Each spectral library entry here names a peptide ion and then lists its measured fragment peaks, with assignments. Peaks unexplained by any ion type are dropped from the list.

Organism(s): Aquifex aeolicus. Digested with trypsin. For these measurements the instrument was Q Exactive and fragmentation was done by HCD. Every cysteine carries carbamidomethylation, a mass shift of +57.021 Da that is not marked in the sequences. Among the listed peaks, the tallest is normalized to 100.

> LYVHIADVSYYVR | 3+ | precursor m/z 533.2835
175.119(100) = y1
249.159(33) = a2
274.187(20) = y2
437.255(66) = y3
513.280(20) = b4
600.317(57) = y4
626.367(19) = b5
687.345(87) = y5
769.395(14) = y6-NH3
786.416(15) = y6
812.428(51) = b7
901.434(15) = y7
911.492(13) = b8
972.480(29) = y8
1085.559(23) = y9
ID confidence: high, 99%

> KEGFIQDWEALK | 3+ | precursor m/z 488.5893
157.134(11) = int AL-CO
159.092(42) = imm. W
185.129(6) = int AL
201.087(8) = int EA
240.134(12) = b2-H2O
241.118(6) = b2-NH3
242.150(5) = int IQ
244.092(11) = int QD
258.145(30) = b2
260.197(26) = y2
274.118(6) = int DW-CO
302.113(16) = int DW
315.167(16) = b3
316.129(13) = int WE
331.234(41) = y3
334.139(13) = int EGF
387.164(10) = int WEA
413.146(13) = int DWE-H2O
431.156(17) = int DWE
434.241(10) = a4
436.219(12) = y7-H2O(2+)
442.265(12) = y4-H2O
444.223(14) = b4-H2O
447.224(5) = int EGFI
460.276(39) = y4
462.235(100) = b4
502.193(19) = int DWEA
547.325(27) = a5
557.307(7) = b5-H2O
575.318(65) = b5
646.356(44) = y5
703.377(5) = b6
761.383(86) = y6
818.403(14) = b7
871.428(5) = y7-H2O
872.416(51) = y7-NH3
889.439(19) = y7
ID confidence: high, 99%

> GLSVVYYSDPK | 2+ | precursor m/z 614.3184
159.113(26) = int SV-CO
171.112(26) = b2
171.149(9) = int VV-CO
187.108(13) = int SV
199.144(7) = int VV
226.155(10) = y2-H2O
235.143(8) = int VY-CO
240.134(34) = b3-H2O
244.165(100) = y2
258.145(29) = b3
263.139(11) = int VY
268.166(14) = int SVV-H2O
286.177(11) = int SVV
329.217(11) = a4
339.201(31) = b4-H2O
357.211(9) = b4
446.224(8) = y4
609.287(18) = y5
772.349(59) = y6
871.421(73) = y7
970.488(14) = y8
1057.523(28) = y9
ID confidence: high, 99%

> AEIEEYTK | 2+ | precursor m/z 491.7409
173.092(100) = a2
183.077(33) = b2-H2O
201.087(65) = b2
248.160(27) = y2
354.164(14) = int EIE-H2O
372.176(17) = int EIE
411.224(32) = y3
540.266(35) = y4
651.298(17) = y5-H2O
669.309(66) = y5
782.394(100) = y6
893.427(12) = y7-H2O
911.440(10) = y7
ID confidence: high, 99%

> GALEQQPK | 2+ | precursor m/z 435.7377
157.133(12) = int AL-CO
185.127(5) = int AL
215.139(17) = int LE-CO
226.119(6) = int QP
226.154(8) = y2-H2O
240.097(10) = int EQ-H2O
242.150(17) = b3
243.133(18) = int LE
244.165(60) = y2
257.124(14) = int QQ
258.108(6) = int EQ
354.214(11) = y3-H2O
355.199(13) = y3-NH3
371.711(10) = y6(2+)
386.168(6) = int EQQ
482.274(17) = y4-H2O
483.258(21) = y4-NH3
499.251(6) = b5
500.283(51) = y4
611.316(21) = y5-H2O
629.325(100) = y5
742.410(65) = y6
ID confidence: high, 99%